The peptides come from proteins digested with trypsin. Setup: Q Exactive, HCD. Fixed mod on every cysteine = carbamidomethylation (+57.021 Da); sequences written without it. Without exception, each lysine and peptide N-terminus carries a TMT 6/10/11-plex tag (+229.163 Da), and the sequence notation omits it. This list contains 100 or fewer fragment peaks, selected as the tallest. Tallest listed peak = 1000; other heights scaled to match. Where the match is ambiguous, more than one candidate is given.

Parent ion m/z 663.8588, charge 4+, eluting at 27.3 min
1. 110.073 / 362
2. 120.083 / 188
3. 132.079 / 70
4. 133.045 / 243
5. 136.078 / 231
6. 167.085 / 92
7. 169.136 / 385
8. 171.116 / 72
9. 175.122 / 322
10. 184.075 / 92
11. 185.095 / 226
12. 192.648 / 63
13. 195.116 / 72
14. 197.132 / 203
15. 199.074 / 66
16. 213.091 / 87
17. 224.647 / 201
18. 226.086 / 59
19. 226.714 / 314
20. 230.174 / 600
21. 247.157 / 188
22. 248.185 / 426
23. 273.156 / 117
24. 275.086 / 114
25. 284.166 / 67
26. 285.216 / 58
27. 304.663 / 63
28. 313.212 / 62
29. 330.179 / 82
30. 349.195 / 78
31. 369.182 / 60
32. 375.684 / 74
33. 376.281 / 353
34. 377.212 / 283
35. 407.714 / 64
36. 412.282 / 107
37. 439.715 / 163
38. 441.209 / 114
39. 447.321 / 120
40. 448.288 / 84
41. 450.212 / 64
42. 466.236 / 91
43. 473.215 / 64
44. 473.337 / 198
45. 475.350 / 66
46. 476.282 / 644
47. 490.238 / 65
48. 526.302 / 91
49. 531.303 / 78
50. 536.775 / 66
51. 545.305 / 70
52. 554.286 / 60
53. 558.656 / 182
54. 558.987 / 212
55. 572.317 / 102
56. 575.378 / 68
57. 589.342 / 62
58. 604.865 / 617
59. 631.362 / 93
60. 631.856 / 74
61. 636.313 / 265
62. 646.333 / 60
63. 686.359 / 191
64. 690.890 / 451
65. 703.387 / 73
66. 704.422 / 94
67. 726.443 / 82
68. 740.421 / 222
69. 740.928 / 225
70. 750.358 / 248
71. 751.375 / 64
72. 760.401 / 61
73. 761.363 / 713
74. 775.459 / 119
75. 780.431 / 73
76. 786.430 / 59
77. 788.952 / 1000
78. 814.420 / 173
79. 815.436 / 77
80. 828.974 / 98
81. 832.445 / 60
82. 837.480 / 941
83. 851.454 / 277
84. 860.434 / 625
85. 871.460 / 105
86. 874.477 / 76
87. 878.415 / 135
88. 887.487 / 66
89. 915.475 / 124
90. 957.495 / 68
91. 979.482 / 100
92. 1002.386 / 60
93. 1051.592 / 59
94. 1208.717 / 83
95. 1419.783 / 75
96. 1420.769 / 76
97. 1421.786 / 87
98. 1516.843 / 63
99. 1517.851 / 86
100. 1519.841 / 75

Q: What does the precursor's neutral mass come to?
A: 2651.406 Da = 4 × (m/z − 1.00728).

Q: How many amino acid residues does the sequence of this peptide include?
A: Residues: 19.

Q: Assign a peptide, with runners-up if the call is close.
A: M[+15.9949]VCNQTPPVGDKPSLMTFR
Posterior probability: 0.99
Close rivals: -

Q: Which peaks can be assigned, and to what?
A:
- 120.083: F immonium
- 133.045: C(cam) immonium
- 175.122: y1
- 230.174: cleaved tag
- 369.182: int(PVGD)
- 377.212: b1
- 412.282: b2-CH4SO
- 441.209: int(NQTP)
- 448.288: a2
- 466.236: int(PPVGD)
- 476.282: b2
- 526.302: y12+++
- 554.286: y4
- 558.656: y13+++
- 558.987: y13+++ 13C
- 572.317: b3-CH4SO
- 604.865: y8++
- 636.313: b3
- 686.359: b4-CH4SO
- 690.890: y10++
- 726.443: int(PVGDK)
- 740.421: y11++
- 740.928: y11++ 13C
- 750.358: b4
- 780.431: y12-NH3++
- 788.952: y12++
- 814.420: b5-CH4SO
- 815.436: b5-CH4SO 13C
- 828.974: y13-NH3++
- 837.480: y13++
- 851.454: y7
- 878.415: b5
- 915.475: b6-CH4SO
- 979.482: b6
- 1208.717: y8